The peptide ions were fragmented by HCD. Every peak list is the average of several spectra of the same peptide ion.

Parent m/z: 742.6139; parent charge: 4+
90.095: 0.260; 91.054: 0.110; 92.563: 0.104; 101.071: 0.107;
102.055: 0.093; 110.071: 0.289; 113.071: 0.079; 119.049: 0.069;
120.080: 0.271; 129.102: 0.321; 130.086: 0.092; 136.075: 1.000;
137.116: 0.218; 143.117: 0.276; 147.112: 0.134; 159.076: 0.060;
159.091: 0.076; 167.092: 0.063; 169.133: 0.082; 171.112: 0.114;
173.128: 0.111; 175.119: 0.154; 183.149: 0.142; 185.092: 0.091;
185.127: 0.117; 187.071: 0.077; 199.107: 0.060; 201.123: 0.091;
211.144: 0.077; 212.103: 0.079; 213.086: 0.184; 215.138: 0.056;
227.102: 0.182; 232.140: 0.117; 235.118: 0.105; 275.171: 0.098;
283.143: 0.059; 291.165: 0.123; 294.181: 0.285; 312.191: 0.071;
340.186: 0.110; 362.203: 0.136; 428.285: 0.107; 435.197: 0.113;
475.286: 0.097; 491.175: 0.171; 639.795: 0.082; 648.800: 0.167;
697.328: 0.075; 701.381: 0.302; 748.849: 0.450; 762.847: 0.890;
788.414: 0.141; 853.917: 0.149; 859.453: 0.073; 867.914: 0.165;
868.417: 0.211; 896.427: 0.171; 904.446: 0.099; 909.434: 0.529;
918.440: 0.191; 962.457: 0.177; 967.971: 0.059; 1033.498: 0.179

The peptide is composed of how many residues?
Its length is 27 residues.

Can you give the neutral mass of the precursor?
(m/z − 1.00728) × 4 = 2966.426 Da.

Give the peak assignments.
147.112 (y1), 291.165 (y3), 362.203 (y4), 475.286 (y5), 701.381 (y7), 788.414 (y8), 859.453 (y9), 962.457 (y10), 1033.498 (y11), 435.197 (b3), 648.800 (b10(2+)), 697.328 (b11(2+)), 762.847 (b12(2+)), 867.914 (b14(2+)), 918.440 (b15(2+)), 967.971 (b16(2+)), 129.102 (y1-H2O), 130.086 (y1-NH3), 639.795 (b10-H2O(2+)), 909.434 (b15-H2O(2+)), 143.117 (internal-VA-CO), 159.076 (internal-AS), 171.112 (internal-VA), 173.128 (internal-TV-CO), 183.149 (internal-PL-CO), 185.092 (internal-SP), 185.127 (internal-LA), 199.107 (internal-PT), 201.123 (internal-TV), 211.144 (internal-PL), 215.138 (internal-LT), 227.102 (internal-PE), 294.181 (internal-PLT-H2O), 312.191 (internal-PLT), 340.186 (internal-PEL), 101.071 (Imm-Q), 102.055 (Imm-E), 136.075 (Imm-Y), 868.417 (b14(2+) M+1)

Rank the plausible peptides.
YRDERYPTQSPMPLTVACASPELASGK
Match confidence: 99%
Also possible: none close

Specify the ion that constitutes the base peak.
The m/z 136.075 peak is Imm-Y, meaning the immonium ion of tyrosine.